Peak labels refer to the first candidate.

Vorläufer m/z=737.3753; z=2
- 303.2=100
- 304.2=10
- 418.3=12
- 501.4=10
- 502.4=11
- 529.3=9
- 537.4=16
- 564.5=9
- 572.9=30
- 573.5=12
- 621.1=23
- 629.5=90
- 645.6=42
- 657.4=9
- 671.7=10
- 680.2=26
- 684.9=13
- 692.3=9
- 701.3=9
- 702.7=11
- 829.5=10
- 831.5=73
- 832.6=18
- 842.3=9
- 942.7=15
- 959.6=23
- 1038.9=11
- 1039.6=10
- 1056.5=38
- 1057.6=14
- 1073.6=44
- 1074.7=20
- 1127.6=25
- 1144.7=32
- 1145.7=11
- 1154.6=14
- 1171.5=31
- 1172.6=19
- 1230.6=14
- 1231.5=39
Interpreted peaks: y2 = 303.2, y3 = 418.3, y5 = 645.6, y6 = 831.5, y7 = 959.6, y8 = 1073.6, y8++ = 537.4, y9 = 1144.7, y9++ = 572.9, y10++ = 629.5, b7 = 829.5, b9 = 1056.5, b10 = 1171.5, y9-NH3 = 1127.6, b9-NH3 = 1039.6, b10-NH3 = 1154.6, y6 M+1 = 832.6, b9 M+1 = 1057.6, y8 M+1 = 1074.7, y9 M+1 = 1145.7, b10 M+1 = 1172.6
Proposed sequence: SEIANQWNLDKR
Confidence in the match: 0.99
PTMs: none
Theoretical neutral mass: 1472.7372 Da
Bond coverage: 8 of 11
From protein: Glycerol kinase (glpK, P18157)
Organism: Bacillus subtilis
Precursor neutral mass: 1472.736 Da

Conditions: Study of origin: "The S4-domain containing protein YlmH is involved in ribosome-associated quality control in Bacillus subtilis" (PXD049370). Source organism: Bacillus subtilis subsp. subtilis str. 168. Experimental condition: strain: 168; material: cells; medium: LB; extract: anti-FLAG affinity pull-down, in-gel tryptic digest. The protease used was trypsin. Instrument: Q Exactive Plus. Expect fragment mass errors of up to 0.5 m/z.